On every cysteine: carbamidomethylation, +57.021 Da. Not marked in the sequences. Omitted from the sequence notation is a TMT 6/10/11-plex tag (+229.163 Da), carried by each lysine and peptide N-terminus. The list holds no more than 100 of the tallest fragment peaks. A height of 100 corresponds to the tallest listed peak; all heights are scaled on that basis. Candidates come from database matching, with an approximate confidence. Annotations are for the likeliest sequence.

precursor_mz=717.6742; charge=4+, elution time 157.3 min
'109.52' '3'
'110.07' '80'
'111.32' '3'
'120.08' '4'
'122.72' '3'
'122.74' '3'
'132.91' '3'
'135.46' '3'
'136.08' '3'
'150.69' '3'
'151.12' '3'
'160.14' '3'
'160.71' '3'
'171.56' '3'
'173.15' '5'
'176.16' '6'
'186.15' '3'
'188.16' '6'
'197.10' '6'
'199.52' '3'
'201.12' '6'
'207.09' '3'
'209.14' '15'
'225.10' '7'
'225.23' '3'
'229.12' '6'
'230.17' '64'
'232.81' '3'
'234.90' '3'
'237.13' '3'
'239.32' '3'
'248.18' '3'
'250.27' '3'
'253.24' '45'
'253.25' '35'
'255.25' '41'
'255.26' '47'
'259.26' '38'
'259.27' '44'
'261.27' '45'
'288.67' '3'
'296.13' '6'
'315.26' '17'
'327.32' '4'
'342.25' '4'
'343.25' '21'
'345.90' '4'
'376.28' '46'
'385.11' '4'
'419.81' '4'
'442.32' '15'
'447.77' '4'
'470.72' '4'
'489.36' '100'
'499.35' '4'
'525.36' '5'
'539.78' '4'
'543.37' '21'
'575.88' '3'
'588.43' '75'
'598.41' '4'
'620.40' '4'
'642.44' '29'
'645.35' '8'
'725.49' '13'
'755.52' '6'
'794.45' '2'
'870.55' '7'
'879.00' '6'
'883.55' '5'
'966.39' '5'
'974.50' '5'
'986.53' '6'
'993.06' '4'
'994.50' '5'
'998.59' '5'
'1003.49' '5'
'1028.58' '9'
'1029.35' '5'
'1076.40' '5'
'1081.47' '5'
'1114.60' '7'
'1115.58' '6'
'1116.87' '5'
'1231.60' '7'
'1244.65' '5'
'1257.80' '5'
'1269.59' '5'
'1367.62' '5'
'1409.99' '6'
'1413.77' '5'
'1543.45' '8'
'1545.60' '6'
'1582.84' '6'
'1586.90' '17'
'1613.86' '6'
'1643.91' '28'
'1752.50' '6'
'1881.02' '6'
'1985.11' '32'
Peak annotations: {"376.28": "y1", "489.36": "y2", "588.43": "y3", "725.49": "y4", "883.55": "y6", "998.59": "y7", "343.25": "b1", "442.32": "b2", "543.37": "b3", "642.44": "b4", "755.52": "b5", "870.55": "b6", "1114.60": "b8", "1586.90": "b10", "1643.91": "b11", "879.00": "b12++", "1985.11": "b14", "993.06": "b14++", "1028.58": "b15++", "525.36": "b3-H2O", "315.26": "a1", "197.10": "SH-CO internal", "201.12": "VT internal", "207.09": "SH-H2O internal", "209.14": "HV-CO internal", "225.10": "SH internal", "229.12": "LD internal", "237.13": "HV internal", "296.13": "ASH internal", "110.07": "imm. H", "230.17": "cleaved tag"}
Interpretation: IVTVLDEDKDGIIDASHVLK (confidence 99%)
Elemental formula: C120[13C]12H222N27[15N]3O39; Calculated mass: 2866.6624 Da; Precursor error: +1.8 ppm; Intensity explained: 54%; Bonds covered: 17 of 19; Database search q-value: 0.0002; Order not fixed by the main ion series: E7-D8, K9-D10

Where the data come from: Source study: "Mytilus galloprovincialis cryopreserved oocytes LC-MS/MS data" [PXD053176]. Material from Mytilus galloprovincialis was analysed. The protease here was trypsin. Instrument for these spectra: LTQ Orbitrap Elite.